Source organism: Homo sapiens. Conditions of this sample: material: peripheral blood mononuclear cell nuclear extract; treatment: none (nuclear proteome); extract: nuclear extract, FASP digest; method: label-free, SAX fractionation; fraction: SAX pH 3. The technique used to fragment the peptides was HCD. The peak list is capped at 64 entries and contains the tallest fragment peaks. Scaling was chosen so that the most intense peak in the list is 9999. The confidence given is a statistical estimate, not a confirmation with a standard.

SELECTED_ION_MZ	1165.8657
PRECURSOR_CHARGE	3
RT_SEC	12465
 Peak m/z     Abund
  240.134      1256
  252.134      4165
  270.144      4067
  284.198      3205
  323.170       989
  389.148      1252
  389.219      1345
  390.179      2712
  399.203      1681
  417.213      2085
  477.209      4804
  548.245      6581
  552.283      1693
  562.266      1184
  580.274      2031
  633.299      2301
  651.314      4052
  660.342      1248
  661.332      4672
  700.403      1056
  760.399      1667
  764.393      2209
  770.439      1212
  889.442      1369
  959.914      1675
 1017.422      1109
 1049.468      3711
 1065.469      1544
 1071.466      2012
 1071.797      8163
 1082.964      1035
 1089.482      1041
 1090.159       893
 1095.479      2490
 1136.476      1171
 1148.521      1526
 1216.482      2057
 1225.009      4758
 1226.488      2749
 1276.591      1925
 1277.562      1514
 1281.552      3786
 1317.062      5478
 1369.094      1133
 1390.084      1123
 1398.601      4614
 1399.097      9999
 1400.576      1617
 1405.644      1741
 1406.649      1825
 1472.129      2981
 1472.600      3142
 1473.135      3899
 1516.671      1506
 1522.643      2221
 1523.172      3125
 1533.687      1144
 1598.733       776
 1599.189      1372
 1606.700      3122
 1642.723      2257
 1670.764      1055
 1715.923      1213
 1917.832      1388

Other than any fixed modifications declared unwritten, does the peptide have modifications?
Yes, namely carbamidomethylation on C11, carbamidomethylation on C16 and carbamidomethylation on C22.

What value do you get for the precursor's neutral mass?
3494.575 Da, which is the difference m/z − 1.00728 multiplied by 3.

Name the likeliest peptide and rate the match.
VLAPATFYAIC[+57.0215]QQDSC[+57.0215]HQEQVC[+57.0215]EVIASYAH
Estimated probability: 99%

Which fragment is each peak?
390.18 [y3+]; 477.21 [y4+]; 548.25 [y5+]; 661.33 [y6+]; 760.40 [y7+]; 889.44 [y8+]; 1049.47 [y9+]; 1276.59 [y11+]; 1405.64 [y12+]; 1533.69 [y13+]; 1670.76 [y14+]; 1917.83 [y16+]; 1225.01 [y20++]; 1281.55 [y21++]; 1317.06 [y22++]; 1398.60 [y23++]; 1472.13 [y24++]; 1522.64 [y25++]; 1606.70 [y27++]; 1071.47 [y27+++]; 284.20 [b3+]; 700.40 [b7+]; 1516.67 [y13-NH3+]; 1136.48 [y19-NH3++]; 1216.48 [y20-NH3++]; 1390.08 [y23-NH3++]; 240.13 [internal-APA]; 252.13 [internal-PAT-H2O]; 270.14 [internal-PAT]; 389.15 [internal-VC[+57.0215]E]; 417.21 [internal-PATF]; 580.27 [internal-PATFY]; 651.31 [internal-PATFYA]; 1399.10 [y23++ M+1]; 1406.65 [y12+ M+1]